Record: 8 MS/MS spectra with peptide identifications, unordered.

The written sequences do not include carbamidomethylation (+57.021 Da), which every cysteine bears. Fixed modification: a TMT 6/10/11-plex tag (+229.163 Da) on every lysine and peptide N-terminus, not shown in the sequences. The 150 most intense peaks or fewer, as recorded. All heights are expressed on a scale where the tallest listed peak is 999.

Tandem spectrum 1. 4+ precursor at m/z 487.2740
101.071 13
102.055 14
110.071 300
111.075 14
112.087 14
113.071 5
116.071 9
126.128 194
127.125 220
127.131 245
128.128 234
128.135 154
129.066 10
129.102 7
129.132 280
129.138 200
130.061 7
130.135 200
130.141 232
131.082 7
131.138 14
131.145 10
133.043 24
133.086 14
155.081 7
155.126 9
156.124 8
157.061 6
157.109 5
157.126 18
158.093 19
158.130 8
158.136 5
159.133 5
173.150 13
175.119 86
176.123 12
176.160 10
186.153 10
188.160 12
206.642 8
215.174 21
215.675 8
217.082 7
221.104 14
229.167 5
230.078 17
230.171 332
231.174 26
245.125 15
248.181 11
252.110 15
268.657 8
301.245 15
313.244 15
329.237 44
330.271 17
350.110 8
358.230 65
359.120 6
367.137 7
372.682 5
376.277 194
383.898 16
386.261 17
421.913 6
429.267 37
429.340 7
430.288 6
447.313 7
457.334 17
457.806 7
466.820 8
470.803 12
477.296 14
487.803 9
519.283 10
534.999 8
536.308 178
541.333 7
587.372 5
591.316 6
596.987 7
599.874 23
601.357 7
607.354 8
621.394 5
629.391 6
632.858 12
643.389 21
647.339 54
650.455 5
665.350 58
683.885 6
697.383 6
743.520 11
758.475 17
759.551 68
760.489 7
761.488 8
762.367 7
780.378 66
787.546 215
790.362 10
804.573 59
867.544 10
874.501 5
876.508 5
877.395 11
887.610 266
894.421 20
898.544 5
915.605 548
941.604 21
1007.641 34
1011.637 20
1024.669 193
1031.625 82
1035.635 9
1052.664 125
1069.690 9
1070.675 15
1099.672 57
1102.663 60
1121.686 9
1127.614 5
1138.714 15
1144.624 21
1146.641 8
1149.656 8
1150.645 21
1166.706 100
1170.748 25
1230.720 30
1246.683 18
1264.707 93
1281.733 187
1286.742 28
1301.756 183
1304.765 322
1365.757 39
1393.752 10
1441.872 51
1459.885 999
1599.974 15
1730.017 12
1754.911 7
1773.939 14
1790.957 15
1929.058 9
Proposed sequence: VTKQHNDECK [0.99]
Backbone bonds with an ion: 9 of 9
Order taken from the database: none
Annotated peaks: 101.071: imm. Q | 102.055: imm. E | 110.071: imm. H | 111.075: imm. H+i | 126.128: tag reporter | 127.125: tag reporter | 127.131: tag reporter | 128.128: tag reporter | 128.135: tag reporter | 129.132: tag reporter | 129.138: tag reporter | 130.135: tag reporter | 130.141: tag reporter | 131.138: tag reporter | 131.145: tag reporter | 133.043: imm. C(cam) | 230.171: tag ion | 231.174: tag ion+i | 268.657: y2(2+) | 301.245: a1 | 329.237: b1 | 359.120: int(NDE) | 367.137: int(HND) | 376.277: y1 | 430.288: b2 | 519.283: y2-NH3 | 536.308: y2 | 587.372: int(TKQ) | 632.858: b7-NH3(2+) | 647.339: y3-H2O | 665.350: y3 | 697.383: b8-NH3(2+) | 759.551: a3 | 762.367: y4-H2O | 780.378: y4 | 787.546: b3 | 877.395: y5-NH3 | 887.610: a4 | 894.421: y5 | 915.605: b4 | 1024.669: a5 | 1035.635: b5-NH3 | 1052.664: b5 | 1138.714: a6 | 1166.706: b6 | 1264.707: b7-NH3 | 1281.733: b7 | 1393.752: b8-NH3

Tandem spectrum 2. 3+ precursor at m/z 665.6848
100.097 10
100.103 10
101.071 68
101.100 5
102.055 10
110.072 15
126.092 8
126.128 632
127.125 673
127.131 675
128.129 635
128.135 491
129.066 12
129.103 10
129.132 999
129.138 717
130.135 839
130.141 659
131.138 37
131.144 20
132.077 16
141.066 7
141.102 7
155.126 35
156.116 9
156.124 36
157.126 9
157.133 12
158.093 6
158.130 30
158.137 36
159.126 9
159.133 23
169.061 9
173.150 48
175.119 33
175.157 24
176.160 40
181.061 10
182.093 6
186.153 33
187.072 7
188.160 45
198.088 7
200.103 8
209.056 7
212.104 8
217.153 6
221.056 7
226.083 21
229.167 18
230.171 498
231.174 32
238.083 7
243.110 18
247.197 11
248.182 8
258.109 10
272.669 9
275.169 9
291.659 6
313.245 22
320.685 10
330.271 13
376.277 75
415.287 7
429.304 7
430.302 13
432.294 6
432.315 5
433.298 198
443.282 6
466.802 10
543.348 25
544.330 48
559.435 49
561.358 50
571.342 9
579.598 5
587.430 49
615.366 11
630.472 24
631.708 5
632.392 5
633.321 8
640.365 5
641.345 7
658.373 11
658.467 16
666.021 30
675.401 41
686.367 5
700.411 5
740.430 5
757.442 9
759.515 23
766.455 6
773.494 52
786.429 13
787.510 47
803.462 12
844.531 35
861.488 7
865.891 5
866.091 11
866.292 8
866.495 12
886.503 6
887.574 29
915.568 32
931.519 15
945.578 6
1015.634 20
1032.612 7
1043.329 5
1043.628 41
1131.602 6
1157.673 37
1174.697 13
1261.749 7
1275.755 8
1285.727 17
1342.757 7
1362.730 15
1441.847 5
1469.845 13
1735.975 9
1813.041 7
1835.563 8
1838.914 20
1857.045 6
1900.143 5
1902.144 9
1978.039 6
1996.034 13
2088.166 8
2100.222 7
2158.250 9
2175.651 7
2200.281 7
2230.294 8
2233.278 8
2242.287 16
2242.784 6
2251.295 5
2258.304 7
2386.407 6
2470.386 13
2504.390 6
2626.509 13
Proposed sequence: KADATSSQDSELER [0.90]
Backbone bonds with an ion: 8 of 13
Order taken from the database: S7-D9, S10-E13
Annotated peaks: 101.071: imm. Q | 102.055: imm. E | 126.128: tag reporter | 127.125: tag reporter | 127.131: tag reporter | 128.129: tag reporter | 128.135: tag reporter | 129.132: tag reporter | 129.138: tag reporter | 130.135: tag reporter | 130.141: tag reporter | 131.138: tag reporter | 131.144: tag reporter | 158.093: y1-NH3 | 175.119: y1 | 230.171: tag ion | 231.174: tag ion+i | 559.435: a1 | 587.430: b1 | 630.472: a2 | 633.321: y5 | 658.467: b2 | 773.494: b3 | 844.531: b4 | 945.578: b5 | 1032.612: b6 | 1362.730: b9

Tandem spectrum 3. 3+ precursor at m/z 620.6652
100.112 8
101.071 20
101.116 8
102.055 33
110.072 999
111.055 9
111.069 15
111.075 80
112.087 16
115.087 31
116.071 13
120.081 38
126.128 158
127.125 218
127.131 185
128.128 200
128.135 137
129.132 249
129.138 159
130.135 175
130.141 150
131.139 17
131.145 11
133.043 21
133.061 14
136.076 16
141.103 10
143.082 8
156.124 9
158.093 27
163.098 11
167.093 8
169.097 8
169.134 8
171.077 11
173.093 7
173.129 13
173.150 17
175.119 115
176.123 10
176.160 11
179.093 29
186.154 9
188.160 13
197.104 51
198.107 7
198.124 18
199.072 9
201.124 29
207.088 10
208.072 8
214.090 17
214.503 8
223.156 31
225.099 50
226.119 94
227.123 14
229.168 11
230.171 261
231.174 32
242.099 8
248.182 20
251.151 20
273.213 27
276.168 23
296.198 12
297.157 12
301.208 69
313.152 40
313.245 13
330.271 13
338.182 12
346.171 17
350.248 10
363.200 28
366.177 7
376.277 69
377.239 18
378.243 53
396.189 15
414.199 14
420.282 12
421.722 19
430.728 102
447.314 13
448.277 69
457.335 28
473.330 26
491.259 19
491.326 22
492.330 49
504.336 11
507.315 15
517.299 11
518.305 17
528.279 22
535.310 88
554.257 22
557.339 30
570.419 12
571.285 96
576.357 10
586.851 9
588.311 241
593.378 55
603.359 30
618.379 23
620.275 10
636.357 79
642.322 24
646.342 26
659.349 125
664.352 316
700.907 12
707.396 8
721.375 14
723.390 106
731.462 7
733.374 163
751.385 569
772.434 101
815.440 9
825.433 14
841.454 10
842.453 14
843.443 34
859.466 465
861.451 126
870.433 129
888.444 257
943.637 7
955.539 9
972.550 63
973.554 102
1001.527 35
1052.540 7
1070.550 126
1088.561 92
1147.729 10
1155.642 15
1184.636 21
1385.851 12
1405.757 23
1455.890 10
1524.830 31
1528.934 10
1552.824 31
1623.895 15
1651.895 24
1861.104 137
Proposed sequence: AFSESHISLAPQSTR [0.99]
Backbone bonds with an ion: 14 of 14
Order taken from the database: none
Annotated peaks: 101.071: imm. Q | 102.055: imm. E | 110.072: imm. H | 111.075: imm. H+i | 112.087: imm. R-NH3 | 120.081: imm. F | 126.128: tag reporter | 127.125: tag reporter | 127.131: tag reporter | 128.128: tag reporter | 128.135: tag reporter | 129.132: tag reporter | 129.138: tag reporter | 130.135: tag reporter | 130.141: tag reporter | 131.139: tag reporter | 131.145: tag reporter | 141.103: int(AP-CO) | 158.093: y1-NH3 | 169.097: int(AP) | 173.129: int(IS-CO) | 175.119: y1 | 176.123: y1+i | 197.104: int(SH-CO) | 198.107: int(SH-CO)+i | 198.124: int(PQ-CO) | 201.124: int(IS) | 207.088: int(SH-H2O) | 223.156: int(HI-CO) | 225.099: int(SH) | 226.119: int(PQ) | 227.123: int(PQ)+i | 230.171: tag ion | 231.174: tag ion+i | 251.151: int(HI) | 273.213: a1 | 276.168: y2 | 297.157: int(APQ) | 301.208: b1 | 313.152: int(PQS) | 338.182: int(SHI) | 346.171: y3-NH3 | 363.200: y3 | 414.199: int(PQST) | 420.282: a2 | 421.722: y8-NH3(2+) | 448.277: b2 | 491.259: y4 | 507.315: a3 | 517.299: b3-H2O | 535.310: b3 | 571.285: y5-NH3 | 588.311: y5 | 636.357: a4 | 642.322: y6-NH3 | 646.342: b4-H2O | 659.349: y6 | 664.352: b4 | 723.390: a5 | 733.374: b5-H2O | 751.385: b5 | 772.434: y7 | 841.454: y8-H2O | 843.443: b14(2+) | 859.466: y8 | 870.433: b6-H2O | 888.444: b6 | 972.550: y9 | 1001.527: b7 | 1070.550: b8-H2O | 1088.561: b8

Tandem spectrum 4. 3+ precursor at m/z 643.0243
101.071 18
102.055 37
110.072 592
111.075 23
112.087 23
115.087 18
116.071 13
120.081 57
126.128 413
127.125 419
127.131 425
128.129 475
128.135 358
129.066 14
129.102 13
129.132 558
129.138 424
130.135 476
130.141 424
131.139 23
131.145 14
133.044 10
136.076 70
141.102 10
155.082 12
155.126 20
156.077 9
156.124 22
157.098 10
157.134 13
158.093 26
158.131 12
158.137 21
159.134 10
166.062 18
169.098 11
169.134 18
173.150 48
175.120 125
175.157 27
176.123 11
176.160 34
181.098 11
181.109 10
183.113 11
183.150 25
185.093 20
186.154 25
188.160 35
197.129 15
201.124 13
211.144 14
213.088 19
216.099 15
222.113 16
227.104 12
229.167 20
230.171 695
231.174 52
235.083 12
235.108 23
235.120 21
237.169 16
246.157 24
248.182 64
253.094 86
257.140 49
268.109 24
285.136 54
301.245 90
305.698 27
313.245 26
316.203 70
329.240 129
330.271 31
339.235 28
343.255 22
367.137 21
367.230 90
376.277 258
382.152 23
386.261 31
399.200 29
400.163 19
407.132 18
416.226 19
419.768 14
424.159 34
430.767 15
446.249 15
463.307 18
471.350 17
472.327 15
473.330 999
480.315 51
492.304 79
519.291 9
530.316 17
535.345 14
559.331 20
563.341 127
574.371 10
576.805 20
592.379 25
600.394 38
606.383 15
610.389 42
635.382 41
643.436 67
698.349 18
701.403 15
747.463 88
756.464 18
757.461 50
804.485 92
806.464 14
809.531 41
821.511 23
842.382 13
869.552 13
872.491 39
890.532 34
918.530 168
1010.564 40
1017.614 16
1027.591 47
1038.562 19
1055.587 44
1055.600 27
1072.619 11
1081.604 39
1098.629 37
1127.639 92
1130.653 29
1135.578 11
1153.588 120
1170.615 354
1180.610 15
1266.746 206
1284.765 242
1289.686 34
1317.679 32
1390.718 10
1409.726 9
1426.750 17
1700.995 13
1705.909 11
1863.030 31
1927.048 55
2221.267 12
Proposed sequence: VYAALGNHDFHPK [0.99]
Backbone bonds with an ion: 11 of 12
Order taken from the database: A4-L5
Annotated peaks: 110.072: imm. H | 111.075: imm. H+i | 120.081: imm. F | 126.128: tag reporter | 127.125: tag reporter | 127.131: tag reporter | 128.129: tag reporter | 128.135: tag reporter | 129.132: tag reporter | 129.138: tag reporter | 130.135: tag reporter | 130.141: tag reporter | 131.139: tag reporter | 131.145: tag reporter | 136.076: imm. Y | 230.171: tag ion | 231.174: tag ion+i | 235.108: int(YA) | 235.120: int(HP) | 237.169: y2(2+) | 253.094: int(HD) | 257.140: int(FH-CO) | 285.136: int(FH) | 301.245: a1 | 305.698: y3(2+) | 329.240: b1 | 367.137: int(NHD) | 376.277: y1 | 400.163: int(HDF) | 424.159: int(GNHD) | 473.330: y2 | 492.304: b2 | 519.291: b8-H2O(2+) | 535.345: a3 | 563.341: b3 | 576.805: b9-H2O(2+) | 592.379: y3-H2O | 610.389: y3 | 747.463: b5 | 757.461: y4 | 804.485: b6 | 872.491: y5 | 890.532: a7 | 918.530: b7 | 1027.591: a8 | 1038.562: b8-NH3 | 1055.587: b8 | 1153.588: b9-NH3 | 1170.615: b9 | 1180.610: y8 | 1289.686: a10 | 1317.679: b10

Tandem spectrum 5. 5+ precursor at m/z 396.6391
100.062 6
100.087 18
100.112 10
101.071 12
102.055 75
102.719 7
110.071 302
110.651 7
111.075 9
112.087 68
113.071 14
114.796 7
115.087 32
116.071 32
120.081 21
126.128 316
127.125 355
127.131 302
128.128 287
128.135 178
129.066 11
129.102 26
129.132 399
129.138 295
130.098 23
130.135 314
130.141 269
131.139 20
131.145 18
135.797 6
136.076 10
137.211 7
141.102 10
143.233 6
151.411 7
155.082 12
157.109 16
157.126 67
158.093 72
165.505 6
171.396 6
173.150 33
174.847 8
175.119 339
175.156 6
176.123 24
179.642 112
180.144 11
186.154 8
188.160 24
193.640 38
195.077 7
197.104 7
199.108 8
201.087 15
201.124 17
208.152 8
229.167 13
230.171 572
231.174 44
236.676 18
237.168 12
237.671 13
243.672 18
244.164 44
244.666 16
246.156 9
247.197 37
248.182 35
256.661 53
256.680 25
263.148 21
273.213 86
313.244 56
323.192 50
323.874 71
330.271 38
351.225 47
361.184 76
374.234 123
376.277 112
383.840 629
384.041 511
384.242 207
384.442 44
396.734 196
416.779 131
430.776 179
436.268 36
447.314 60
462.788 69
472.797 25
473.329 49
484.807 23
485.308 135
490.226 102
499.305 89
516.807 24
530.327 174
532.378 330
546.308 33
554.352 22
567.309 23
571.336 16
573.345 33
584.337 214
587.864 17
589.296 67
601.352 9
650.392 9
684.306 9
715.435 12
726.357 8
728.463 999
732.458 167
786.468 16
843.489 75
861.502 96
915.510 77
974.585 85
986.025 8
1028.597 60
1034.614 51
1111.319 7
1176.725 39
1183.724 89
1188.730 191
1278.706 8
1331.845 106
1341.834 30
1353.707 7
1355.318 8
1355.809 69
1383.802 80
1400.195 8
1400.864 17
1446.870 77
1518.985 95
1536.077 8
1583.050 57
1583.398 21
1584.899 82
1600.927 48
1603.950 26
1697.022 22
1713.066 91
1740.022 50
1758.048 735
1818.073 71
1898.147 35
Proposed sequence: CIKGDSSIQKR [0.90]
Backbone bonds with an ion: 4 of 10
Order taken from the database: C1-K3, G4-D5, S6-Q9
Annotated peaks: 101.071: imm. Q | 112.087: imm. R-NH3 | 126.128: tag reporter | 127.125: tag reporter | 127.131: tag reporter | 128.128: tag reporter | 128.135: tag reporter | 129.132: tag reporter | 129.138: tag reporter | 130.135: tag reporter | 130.141: tag reporter | 131.139: tag reporter | 131.145: tag reporter | 157.109: y1-H2O | 158.093: y1-NH3 | 175.119: y1 | 176.123: y1+i | 230.171: tag ion | 231.174: tag ion+i | 430.776: b3(2+) | 516.807: b5(2+) | 532.378: y2

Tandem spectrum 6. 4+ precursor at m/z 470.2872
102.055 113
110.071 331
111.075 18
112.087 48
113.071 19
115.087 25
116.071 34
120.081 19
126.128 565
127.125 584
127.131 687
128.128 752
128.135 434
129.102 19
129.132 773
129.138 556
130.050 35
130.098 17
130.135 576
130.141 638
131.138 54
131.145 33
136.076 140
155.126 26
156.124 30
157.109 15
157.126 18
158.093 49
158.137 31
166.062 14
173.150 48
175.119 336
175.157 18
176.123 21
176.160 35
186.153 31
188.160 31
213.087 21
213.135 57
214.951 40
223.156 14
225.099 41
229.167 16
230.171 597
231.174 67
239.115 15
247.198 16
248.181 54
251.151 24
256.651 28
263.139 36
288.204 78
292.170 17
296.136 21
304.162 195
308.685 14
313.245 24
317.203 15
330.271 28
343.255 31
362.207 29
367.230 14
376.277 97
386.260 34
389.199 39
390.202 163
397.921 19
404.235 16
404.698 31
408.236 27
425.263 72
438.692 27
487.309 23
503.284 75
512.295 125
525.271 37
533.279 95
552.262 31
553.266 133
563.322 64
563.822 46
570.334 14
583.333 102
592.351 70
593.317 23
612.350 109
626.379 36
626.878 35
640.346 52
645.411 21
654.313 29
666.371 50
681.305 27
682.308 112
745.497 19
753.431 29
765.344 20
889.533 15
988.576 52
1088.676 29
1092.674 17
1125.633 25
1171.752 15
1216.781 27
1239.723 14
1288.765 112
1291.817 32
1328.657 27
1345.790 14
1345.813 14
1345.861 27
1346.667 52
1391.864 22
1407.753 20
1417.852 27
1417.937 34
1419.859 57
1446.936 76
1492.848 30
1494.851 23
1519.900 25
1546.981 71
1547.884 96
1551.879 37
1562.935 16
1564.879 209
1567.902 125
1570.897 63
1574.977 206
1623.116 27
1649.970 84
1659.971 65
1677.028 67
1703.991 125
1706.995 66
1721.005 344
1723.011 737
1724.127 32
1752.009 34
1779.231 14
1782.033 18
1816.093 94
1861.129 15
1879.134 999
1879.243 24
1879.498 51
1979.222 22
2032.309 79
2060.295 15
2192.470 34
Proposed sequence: SSEVKVKEER [0.90]
Backbone bonds with an ion: 7 of 9
Order taken from the database: V4-K5, K7-E8
Annotated peaks: 102.055: imm. E | 112.087: imm. R-NH3 | 126.128: tag reporter | 127.125: tag reporter | 127.131: tag reporter | 128.128: tag reporter | 128.135: tag reporter | 129.132: tag reporter | 129.138: tag reporter | 130.135: tag reporter | 130.141: tag reporter | 131.138: tag reporter | 131.145: tag reporter | 157.109: y1-H2O | 158.093: y1-NH3 | 175.119: y1 | 176.123: y1+i | 230.171: tag ion | 231.174: tag ion+i | 304.162: y2 | 317.203: b1 | 404.235: b2 | 533.279: b3 | 889.533: y5 | 1088.676: b6 | 1345.861: y7 | 1546.981: a8 | 1574.977: b8

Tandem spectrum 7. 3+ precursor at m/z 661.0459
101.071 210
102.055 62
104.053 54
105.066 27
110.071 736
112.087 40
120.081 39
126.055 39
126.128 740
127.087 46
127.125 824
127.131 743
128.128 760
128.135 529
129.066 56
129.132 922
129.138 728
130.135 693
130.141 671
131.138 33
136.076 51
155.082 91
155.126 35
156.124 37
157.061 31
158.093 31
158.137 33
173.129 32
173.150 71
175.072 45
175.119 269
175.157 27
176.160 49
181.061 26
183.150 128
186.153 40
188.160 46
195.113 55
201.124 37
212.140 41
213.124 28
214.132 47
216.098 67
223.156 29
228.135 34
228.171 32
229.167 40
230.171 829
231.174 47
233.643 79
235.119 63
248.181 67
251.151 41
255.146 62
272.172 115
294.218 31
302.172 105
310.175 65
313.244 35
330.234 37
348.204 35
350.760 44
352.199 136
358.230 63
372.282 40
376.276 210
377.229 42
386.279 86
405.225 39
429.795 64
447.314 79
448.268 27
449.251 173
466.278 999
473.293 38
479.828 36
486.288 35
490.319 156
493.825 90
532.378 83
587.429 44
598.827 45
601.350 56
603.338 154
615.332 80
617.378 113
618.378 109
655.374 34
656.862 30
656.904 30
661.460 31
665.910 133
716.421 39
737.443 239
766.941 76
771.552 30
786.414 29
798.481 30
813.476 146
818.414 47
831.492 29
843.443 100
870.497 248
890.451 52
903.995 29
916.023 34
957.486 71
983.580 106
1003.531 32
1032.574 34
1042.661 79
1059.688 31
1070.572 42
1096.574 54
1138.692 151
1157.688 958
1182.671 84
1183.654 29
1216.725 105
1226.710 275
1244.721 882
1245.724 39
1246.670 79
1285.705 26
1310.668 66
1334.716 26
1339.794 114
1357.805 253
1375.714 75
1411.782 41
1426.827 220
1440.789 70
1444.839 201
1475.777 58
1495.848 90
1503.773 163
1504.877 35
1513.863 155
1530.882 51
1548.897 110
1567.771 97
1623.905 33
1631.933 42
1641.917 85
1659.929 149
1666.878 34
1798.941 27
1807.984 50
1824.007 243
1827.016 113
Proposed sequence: QQELDNLLHEKR [0.90]
Backbone bonds with an ion: 9 of 11
Order taken from the database: L4-D5, H9-E10
Annotated peaks: 101.071: imm. Q | 102.055: imm. E | 110.071: imm. H | 112.087: imm. R-NH3 | 126.128: tag reporter | 127.125: tag reporter | 127.131: tag reporter | 128.128: tag reporter | 128.135: tag reporter | 129.132: tag reporter | 129.138: tag reporter | 130.135: tag reporter | 130.141: tag reporter | 131.138: tag reporter | 158.093: y1-NH3 | 175.119: y1 | 230.171: tag ion | 231.174: tag ion+i | 330.234: a1 | 358.230: b1 | 486.288: b2 | 532.378: y2 | 615.332: b3 | 655.374: precursor-NH3(3+) | 798.481: y4 | 843.443: b5 | 957.486: b6 | 1070.572: b7 | 1138.692: y7 | 1183.654: b8 | 1495.848: y10 | 1623.905: y11

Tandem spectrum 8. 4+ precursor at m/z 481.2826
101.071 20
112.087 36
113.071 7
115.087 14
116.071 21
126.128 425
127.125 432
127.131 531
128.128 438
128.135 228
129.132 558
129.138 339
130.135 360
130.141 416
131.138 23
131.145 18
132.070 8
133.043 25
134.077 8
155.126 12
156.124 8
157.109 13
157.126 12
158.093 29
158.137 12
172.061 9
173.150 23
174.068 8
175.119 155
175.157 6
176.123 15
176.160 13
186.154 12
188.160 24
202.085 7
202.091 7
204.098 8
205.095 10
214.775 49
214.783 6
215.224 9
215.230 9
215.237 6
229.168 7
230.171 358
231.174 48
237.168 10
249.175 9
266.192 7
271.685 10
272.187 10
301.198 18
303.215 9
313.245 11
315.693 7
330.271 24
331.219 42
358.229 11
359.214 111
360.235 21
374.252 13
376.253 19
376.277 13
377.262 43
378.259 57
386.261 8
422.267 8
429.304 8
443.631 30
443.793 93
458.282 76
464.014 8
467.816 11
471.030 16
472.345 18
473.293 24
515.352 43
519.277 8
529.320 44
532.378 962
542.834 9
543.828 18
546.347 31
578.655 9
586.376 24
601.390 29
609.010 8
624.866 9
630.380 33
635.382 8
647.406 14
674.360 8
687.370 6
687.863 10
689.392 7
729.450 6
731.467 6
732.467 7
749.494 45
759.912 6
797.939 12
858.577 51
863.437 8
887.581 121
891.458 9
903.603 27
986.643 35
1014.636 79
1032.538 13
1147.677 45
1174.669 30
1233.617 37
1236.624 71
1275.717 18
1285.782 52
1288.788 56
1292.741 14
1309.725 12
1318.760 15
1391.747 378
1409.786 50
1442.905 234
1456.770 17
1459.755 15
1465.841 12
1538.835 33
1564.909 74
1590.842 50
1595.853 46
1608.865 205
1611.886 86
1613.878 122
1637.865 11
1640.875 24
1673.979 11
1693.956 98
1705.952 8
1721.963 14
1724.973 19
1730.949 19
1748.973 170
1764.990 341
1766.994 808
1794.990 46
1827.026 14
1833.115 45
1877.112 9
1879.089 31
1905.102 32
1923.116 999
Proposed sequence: EVAKQCTDKR [0.99]
Backbone bonds with an ion: 9 of 9
Order taken from the database: none
Annotated peaks: 101.071: imm. Q | 112.087: imm. R-NH3 | 126.128: tag reporter | 127.125: tag reporter | 127.131: tag reporter | 128.128: tag reporter | 128.135: tag reporter | 129.132: tag reporter | 129.138: tag reporter | 130.135: tag reporter | 130.141: tag reporter | 131.138: tag reporter | 131.145: tag reporter | 133.043: imm. C(cam) | 157.109: y1-H2O | 158.093: y1-NH3 | 175.119: y1 | 176.123: y1+i | 230.171: tag ion | 231.174: tag ion+i | 315.693: y3-NH3(2+) | 331.219: a1 | 359.214: b1 | 443.793: b4(2+) | 458.282: b2 | 515.352: y2-NH3 | 529.320: b3 | 532.378: y2 | 630.380: y3-NH3 | 647.406: y3 | 891.458: y5-NH3 | 986.643: a5 | 1014.636: b5 | 1174.669: b6 | 1275.717: b7

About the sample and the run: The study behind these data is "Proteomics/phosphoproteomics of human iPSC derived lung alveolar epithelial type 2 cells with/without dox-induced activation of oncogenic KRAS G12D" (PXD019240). The biological source of the sample is Homo sapiens. Digested with trypsin. These spectra were measured on Q Exactive HF-X. The peak lists were processed by MaxQuant, which moves fragments of known charge to their 1+ m/z.